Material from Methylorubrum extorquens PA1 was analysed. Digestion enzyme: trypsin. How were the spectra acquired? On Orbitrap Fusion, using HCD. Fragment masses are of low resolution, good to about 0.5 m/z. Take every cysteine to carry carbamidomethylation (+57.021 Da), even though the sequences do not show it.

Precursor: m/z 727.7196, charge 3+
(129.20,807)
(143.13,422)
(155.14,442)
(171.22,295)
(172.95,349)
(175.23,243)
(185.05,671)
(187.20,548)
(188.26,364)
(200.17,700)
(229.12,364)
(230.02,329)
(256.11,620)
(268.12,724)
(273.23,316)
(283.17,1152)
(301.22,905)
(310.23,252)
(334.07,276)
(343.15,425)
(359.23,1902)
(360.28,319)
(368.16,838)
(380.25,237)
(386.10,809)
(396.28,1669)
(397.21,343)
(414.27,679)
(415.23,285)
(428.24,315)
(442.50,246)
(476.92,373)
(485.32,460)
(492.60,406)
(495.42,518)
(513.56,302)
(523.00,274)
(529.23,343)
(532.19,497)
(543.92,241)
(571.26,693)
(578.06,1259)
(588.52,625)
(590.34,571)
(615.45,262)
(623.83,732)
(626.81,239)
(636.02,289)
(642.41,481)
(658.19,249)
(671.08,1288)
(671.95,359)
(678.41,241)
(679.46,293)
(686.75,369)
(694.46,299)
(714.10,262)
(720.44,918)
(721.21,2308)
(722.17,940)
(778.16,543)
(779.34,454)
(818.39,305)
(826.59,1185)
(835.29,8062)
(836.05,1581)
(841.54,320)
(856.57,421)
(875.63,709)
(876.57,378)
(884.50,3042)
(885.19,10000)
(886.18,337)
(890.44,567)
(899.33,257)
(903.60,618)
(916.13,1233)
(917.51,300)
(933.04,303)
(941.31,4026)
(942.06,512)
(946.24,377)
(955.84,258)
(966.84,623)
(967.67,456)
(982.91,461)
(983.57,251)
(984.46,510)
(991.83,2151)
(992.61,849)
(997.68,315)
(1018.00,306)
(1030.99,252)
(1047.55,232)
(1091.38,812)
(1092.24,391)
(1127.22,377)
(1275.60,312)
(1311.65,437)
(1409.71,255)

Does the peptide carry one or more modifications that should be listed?
None to report.

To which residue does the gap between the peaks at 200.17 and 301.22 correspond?
The gap comes to 101.05. The residue that fits is threonine (T), residue mass 101.05.

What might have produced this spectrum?
AGATLVNDVWGLQREPDIAR, confident

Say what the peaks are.
129.20 [b2] | 175.23 [y1] | 200.17 [b3] | 283.17 [b4-H2O] | 301.22 [b4] | 359.23 [y3] | 360.28 [y3 iso1] | 396.28 [b5-H2O] | 397.21 [b5-H2O iso1] | 414.27 [b5] | 571.26 [y5] | 578.06 [y10^2] | 671.08 [y11^2] | 720.44 [y12^2] | 778.16 [y13^2] | 835.29 [y14^2] | 841.54 [b9] | 856.57 [y7] | 884.50 [y15^2] | 941.31 [y16^2] | 984.46 [y8] | 991.83 [y17^2]

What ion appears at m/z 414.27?
The ion at m/z 414.27 is b5, corresponding to the first 5 residues (AGATL), charge 1+.

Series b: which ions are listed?
b2, b3, b4, b5 and b9.